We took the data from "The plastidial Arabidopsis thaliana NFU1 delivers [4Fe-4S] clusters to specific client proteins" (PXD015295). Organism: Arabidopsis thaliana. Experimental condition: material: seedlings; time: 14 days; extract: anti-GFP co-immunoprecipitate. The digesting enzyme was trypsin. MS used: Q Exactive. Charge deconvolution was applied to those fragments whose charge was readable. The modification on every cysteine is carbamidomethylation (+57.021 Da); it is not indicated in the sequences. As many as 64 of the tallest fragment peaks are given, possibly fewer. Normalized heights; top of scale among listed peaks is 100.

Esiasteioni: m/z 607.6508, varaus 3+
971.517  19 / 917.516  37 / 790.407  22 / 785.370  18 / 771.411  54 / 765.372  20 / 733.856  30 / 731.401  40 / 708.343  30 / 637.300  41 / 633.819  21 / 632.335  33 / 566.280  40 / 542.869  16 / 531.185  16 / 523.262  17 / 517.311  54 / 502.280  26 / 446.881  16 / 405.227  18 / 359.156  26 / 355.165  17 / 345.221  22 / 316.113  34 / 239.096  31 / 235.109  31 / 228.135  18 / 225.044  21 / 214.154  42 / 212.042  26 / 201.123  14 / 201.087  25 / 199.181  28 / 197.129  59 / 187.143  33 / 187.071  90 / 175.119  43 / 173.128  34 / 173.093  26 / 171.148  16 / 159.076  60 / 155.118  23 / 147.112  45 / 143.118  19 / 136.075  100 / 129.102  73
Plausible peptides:
1. QLIAEEGYSVVDVRDK	99%
Chemical formula: C79H129N21O28
Cleavages seen: 8 of 15
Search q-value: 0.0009
From protein: Rhodanese-like domain-containing protein 9, chloroplastic (STR9, O48529)
Protein positions: 59-74
Taxon: Arabidopsis thaliana
Fragment annotation: y1+ (147.112), y4+ (517.311), y5+ (632.335), y6+ (731.401), y8+ (917.516), y11++ (633.819), y13++ (733.856), y14++ (790.407), y1-H2O+ (129.102), b14-H2O++ (771.411), a2+ (214.154), internal EEG (316.113), Y immonium (136.075)